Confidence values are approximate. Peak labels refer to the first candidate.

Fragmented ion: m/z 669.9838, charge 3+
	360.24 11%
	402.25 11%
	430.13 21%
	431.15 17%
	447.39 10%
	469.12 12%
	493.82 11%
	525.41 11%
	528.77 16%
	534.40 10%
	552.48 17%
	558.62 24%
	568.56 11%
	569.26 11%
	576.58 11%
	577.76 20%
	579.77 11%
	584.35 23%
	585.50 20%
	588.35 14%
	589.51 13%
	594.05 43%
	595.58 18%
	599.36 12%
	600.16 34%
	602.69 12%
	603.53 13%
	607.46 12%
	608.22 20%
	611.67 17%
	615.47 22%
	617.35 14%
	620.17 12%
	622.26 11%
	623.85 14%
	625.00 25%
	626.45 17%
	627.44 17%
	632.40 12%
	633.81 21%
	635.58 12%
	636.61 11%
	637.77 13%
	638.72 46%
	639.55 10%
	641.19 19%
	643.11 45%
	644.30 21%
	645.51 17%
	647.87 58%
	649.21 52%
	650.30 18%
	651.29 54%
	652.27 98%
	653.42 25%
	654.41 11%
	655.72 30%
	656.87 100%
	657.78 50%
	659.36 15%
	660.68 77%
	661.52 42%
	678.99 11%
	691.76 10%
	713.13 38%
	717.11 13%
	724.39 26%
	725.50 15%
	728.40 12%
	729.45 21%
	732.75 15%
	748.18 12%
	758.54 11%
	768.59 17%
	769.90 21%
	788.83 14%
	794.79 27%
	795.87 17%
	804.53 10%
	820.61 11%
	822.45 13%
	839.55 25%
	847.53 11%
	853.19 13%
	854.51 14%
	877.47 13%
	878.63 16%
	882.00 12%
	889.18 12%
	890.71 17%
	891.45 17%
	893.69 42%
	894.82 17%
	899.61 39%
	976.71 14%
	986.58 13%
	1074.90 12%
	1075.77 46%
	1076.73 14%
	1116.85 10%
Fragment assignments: 552.48 = y4, 724.39 = y6, 839.55 = y7, 986.58 = y8, 493.82 = y8²⁺, 558.62 = y9²⁺, 713.13 = y12²⁺, 769.90 = y13²⁺, 584.35 = b5, 893.69 = b8, 447.39 = b8²⁺, 643.11 = b11²⁺, 725.50 = y6 M+1, 894.82 = b8 M+1
Possible identities:
#1 IKVENPIVEM[Oxidation]DGDEM[Oxidation]TR, probability 99%
Mods: oxidation on M10 and oxidation on M15
Molecular formula: C82H138N22O32S2
Calculated monoisotopic mass: 2006.9289 Da
Precursor error: +0.3 ppm
Neutral mass: 2006.930 Da

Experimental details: Derived from Selaginella moellendorffii. The sample: run type: fraction series; material: green tissue; extract: native protein extract, size exclusion chromatography; fraction: SEC fraction 03. The enzyme used for digestion was trypsin. Mass spectrometer: Orbitrap Fusion Lumos. Fragment masses are of low resolution, good to about 0.5 m/z.